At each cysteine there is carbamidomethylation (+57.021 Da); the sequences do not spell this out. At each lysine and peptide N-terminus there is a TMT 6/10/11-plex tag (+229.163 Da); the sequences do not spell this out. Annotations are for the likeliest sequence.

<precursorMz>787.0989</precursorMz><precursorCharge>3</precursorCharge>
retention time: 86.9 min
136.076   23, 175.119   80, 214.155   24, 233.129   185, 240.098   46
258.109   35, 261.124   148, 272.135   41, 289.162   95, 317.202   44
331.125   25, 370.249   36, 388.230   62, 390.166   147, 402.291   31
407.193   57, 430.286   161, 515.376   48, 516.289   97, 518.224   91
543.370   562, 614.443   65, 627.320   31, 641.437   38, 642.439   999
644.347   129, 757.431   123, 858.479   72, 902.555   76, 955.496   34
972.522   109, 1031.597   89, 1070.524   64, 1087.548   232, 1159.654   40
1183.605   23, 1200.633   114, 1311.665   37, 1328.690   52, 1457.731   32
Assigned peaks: 175.119 [y1], 289.162 [y2], 388.230 [y3], 516.289 [y4], 644.347 [y5], 757.431 [y6], 858.479 [y7], 972.522 [y8], 1087.548 [y9], 1200.633 [y10], 1328.690 [y11], 1457.731 [y12], 317.202 [b1], 430.286 [b2], 543.370 [b3], 642.439 [b4], 902.555 [b6], 1031.597 [b7], 1159.654 [b8], 272.135 [y2-NH3], 627.320 [y5-NH3], 955.496 [y8-NH3], 1070.524 [y9-NH3], 1183.605 [y10-NH3], 1311.665 [y11-NH3], 402.291 [a2], 515.376 [a3], 614.443 [a4], 233.129 [int. PY-CO], 240.098 [int. EQ-H2O], 258.109 [int. EQ], 261.124 [int. PY], 331.125 [int. N(deam)NT], 390.166 [int. PYE], 518.224 [int. PYEQ], 136.076 [imm Y]
Candidates, best first:
- SLLVPYEQLN(deam)NTLQQVNR (95%)
Mass error: +0.1 ppm
Explained intensity: 96%
Cleavages seen: 16 of 17
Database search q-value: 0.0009

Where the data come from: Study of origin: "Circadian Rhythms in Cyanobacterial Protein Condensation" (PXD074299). Taxonomy: Synechococcus elongatus PCC 7942 = FACHB-805. Digestion enzyme: trypsin. Spectra were acquired by HCD fragmentation; the instrument was Orbitrap Fusion Lumos.